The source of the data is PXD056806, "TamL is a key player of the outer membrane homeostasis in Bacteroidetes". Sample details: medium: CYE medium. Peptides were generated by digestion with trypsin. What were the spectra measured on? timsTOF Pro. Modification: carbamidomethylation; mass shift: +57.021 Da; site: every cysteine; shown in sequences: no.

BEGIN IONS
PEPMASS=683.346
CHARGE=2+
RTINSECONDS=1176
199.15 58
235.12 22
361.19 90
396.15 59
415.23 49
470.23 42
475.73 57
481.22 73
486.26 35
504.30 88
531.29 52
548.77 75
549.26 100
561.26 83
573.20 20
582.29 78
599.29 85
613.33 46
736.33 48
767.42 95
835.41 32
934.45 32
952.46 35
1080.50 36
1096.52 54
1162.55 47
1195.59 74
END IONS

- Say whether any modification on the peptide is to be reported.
  No modifications to list.

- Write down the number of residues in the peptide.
  Residues: 12.

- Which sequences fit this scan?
  VAVFNVHEHEGK
Estimated confidence: high

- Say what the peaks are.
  [(361.19, "VFN internal"), (470.23, "y4"), (531.29, "b5"), (548.77, "y9++"), (613.33, "b6-NH3"), (736.33, "y6"), (767.42, "b7"), (835.41, "y7"), (1096.52, "y9"), (1162.55, "b10"), (1195.59, "y10")]

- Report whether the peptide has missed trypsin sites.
  Missed sites: 0.

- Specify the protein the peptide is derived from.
  Membrane protein YfhO (SAMN05444388_105170, A0A1M5NYH9), residues 679 to 690.